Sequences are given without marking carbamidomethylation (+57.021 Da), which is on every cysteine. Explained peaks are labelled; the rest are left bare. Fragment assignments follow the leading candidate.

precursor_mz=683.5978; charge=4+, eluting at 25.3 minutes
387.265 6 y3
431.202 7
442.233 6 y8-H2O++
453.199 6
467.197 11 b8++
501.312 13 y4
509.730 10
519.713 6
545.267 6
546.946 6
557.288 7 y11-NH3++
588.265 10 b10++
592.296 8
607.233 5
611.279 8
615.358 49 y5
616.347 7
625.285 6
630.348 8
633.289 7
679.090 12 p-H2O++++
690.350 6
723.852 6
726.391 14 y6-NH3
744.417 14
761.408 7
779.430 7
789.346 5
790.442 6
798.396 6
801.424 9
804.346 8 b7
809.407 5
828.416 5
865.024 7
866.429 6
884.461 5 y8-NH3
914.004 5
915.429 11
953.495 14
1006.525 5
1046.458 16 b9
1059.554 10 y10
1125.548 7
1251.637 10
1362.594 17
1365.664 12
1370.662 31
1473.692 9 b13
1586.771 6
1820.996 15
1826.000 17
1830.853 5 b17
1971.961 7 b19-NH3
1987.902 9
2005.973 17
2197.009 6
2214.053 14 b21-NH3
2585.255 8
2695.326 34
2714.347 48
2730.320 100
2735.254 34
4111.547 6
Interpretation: FSSHGCKELENALKAASGTQNNVLR, fairly confident, 90%
Chemical formula: C114H187N37O39S
Mass error: +4.1 ppm
Share of listed intensity explained: 26%
Protein: Complement component C7 (C7, P10643)
Measured neutral mass: 2730.362 Da

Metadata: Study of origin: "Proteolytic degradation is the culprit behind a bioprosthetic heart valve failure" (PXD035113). Origin (species): Homo sapiens. Protease: trypsin. Spectra from maXis.